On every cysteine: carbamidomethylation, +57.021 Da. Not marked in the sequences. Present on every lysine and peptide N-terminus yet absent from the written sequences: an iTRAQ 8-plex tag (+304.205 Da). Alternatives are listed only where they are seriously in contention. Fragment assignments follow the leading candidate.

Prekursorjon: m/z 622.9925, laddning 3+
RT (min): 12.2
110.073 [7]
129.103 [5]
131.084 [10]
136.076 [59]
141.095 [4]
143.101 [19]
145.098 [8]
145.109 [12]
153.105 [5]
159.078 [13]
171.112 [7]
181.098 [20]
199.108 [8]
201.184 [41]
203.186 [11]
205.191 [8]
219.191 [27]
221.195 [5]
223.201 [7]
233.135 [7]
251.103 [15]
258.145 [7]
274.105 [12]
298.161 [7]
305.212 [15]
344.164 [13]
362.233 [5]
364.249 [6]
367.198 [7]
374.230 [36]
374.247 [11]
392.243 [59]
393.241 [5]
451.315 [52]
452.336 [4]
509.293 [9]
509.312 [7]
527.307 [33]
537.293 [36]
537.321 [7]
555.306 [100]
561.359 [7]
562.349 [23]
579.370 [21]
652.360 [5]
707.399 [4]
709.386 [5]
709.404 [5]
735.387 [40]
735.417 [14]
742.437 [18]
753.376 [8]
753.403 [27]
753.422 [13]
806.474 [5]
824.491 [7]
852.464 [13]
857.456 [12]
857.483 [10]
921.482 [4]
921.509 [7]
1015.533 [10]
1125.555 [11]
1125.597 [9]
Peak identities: 451.315 = y1 +K, 579.370 = y2 +Q, 742.437 = y3 +Y, 857.456 = y4 +D, 1015.533 = y6 +SA, 392.243 = b1 +S, 555.306 = b2 +Y, 652.360 = b3 +P, 753.403 = b4 +T, 852.464 = b5 +V, 1125.555 = b8 +SAD, 561.359 = y2-H2O, 562.349 = y2-NH3, 537.293 = b2-H2O, 735.387 = b4-H2O, 921.509 = b6-H2O, 364.249 = a1, 527.307 = a2, 171.112 = PT-CO internal, 199.108 = PT internal, 258.145 = VSA internal, 136.076 = imm Y, 305.212 = whole tag
Candidates, best first:
1. SYPTVSADYQK 99%
Mods: only the fixed ones; Formula: C70[13C]14H131N19[15N]2O26; Error: -22.9 ppm; Intensity explained: 57%; Measured neutral mass: 1865.956 Da

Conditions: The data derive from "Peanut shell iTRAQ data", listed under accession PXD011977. Species of origin: Arachis hypogaea. Proteolytic enzyme: trypsin. Data were collected on TripleTOF 5600.